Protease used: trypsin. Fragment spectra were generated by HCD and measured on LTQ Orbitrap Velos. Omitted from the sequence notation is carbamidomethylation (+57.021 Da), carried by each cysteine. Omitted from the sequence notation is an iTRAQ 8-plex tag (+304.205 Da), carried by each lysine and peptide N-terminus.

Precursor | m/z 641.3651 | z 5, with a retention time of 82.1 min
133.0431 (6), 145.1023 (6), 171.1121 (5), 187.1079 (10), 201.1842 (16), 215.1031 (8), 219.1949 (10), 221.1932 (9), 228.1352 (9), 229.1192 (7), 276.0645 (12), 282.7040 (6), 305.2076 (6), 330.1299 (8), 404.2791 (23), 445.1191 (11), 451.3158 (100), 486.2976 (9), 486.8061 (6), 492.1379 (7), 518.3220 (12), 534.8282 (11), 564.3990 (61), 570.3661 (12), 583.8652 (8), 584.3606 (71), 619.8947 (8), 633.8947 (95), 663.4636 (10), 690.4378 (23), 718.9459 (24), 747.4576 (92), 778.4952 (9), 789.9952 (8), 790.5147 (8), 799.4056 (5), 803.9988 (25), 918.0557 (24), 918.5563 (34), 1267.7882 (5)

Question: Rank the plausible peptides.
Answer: VNPSRLPVVIGGLLDVDCSEDVIK (99%)

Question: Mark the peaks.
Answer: immonium C(cam) (133.0431) | IG internal (171.1121) | DV-CO internal (187.1079) | DV internal (215.1031) | IGG internal (228.1352) | LD internal (229.1192) | DC internal (276.0645) | y2++ (282.7040) | tag ion (305.2076) | DVD internal (330.1299) | b1 (404.2791) | y1 (451.3158) | b6++ (486.2976) | b6++ isotope (486.8061) | DCSE internal (492.1379) | b2 (518.3220) | b7++ (534.8282) | y2 (564.3990) | b8++ (584.3606) | b9++ (633.8947) | y3 (663.4636) | b10++ (690.4378) | b11++ (718.9459) | b12++ (747.4576) | y4 (778.4952) | b13++ (803.9988) | b15++ (918.0557) | b15++ isotope (918.5563)

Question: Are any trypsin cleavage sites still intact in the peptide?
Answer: The enzyme failed to cut after R5, giving a count of 1.